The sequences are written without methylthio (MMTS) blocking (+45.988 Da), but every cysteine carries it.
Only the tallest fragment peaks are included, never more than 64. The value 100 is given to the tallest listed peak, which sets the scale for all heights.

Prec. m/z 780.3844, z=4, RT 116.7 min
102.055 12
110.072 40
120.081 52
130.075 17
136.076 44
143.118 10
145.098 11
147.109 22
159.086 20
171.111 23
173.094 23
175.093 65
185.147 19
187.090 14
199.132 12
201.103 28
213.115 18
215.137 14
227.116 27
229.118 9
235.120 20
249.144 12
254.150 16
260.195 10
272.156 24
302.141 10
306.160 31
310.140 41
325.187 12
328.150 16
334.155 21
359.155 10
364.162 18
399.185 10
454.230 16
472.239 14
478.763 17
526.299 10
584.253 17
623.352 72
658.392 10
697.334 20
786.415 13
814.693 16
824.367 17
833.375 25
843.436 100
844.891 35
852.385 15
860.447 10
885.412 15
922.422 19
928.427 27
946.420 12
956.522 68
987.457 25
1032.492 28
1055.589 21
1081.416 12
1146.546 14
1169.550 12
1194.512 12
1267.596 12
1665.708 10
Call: LGTAEIEDAMADHPDVPETAVIGYPHEIK
Confidence: 90%
Other candidates: nothing close
Modifications: none; Calculated monoisotopic mass: 3117.4965 Da; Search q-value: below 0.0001; Protein match: Acetyl-coenzyme A synthetase (ACSS1A, F1NLR1); Residues: 537-565; Species: Gallus gallus; Measured neutral mass: 3117.508 Da; Order not shown by the fragments: L1-G2, T3-E5, E7-V16, P17-E18, T19-A20, H26-E27, I28-K29
Assigned peaks:
102.055,Imm-E
110.072,Imm-H
136.076,Imm-Y
143.118,a2
145.098,TA-CO internal
171.111,b2
173.094,TA internal
235.120,HP internal
254.150,b3-H2O
260.195,y2
310.140,PET-H2O internal
325.187,b4-H2O
328.150,PET internal
359.155,GTAE internal
364.162,PHE internal
399.185,PETA internal
454.230,b5-H2O
472.239,b5
478.763,y8^2
526.299,y4
623.352,y5
786.415,y6
824.367,b16-H2O^2
833.375,b16^2
843.436,y7
946.420,b18^2
956.522,y8
1055.589,y9
1267.596,y23^2
Likely also present: FWEVISDEHGIDPTGTYHGDSDLQLER/4 at m/z 779.86, with b2 334.155, y5 658.392, y7 860.447, y9 1032.492, y10 1169.550

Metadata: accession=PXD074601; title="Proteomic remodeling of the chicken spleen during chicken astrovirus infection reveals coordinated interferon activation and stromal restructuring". Sample organism: Gallus gallus. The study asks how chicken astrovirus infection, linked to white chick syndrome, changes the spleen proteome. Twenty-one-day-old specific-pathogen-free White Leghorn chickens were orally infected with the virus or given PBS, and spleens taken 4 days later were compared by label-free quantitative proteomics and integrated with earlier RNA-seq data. Conditions of this sample: strain: specific-pathogen-free White Leghorn; material: spleen; time: 4 days post-infection. Digested with trypsin. The data come from Q Exactive.